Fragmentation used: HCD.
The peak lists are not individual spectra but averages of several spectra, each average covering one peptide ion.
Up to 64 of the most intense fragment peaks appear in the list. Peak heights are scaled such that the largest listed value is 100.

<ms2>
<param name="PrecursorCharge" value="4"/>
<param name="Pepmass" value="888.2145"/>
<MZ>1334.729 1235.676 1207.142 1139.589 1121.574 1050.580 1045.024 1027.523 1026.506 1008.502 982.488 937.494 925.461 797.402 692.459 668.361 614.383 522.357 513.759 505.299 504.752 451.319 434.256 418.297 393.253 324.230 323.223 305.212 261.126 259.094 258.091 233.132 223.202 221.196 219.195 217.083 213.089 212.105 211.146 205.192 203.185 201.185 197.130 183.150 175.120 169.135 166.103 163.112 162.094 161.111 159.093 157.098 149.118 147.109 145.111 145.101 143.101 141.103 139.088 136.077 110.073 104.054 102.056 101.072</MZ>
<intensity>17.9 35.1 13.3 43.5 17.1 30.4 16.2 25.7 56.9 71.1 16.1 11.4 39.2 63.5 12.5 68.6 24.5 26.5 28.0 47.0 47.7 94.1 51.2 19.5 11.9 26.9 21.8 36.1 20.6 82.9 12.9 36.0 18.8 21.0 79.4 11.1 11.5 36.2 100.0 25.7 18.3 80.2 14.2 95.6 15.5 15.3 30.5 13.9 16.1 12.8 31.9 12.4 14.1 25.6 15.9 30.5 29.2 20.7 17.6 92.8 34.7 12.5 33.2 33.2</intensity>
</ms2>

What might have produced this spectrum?
[iTRAQ8plex]-EAYEQTLPLLSEYSTWVGQHEGLYK[iTRAQ8plex]
Est. probability: 99%
Could also be: none close

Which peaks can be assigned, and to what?
451.319,y1
136.077,imm(Y)
1008.502,b6-H2O
668.361,b3
797.402,b4
1026.506,b6
434.256,b1
505.299,b2
1139.589,b7
925.461,b5
305.212,intact tag
1235.676,y8
110.073,imm(H)
102.056,imm(E)
101.072,imm(Q)
159.093,imm(W)
1050.580,y6
324.230,internal LPL
1027.523,b6 M+1
614.383,y2
1334.729,y9
1121.574,b7-H2O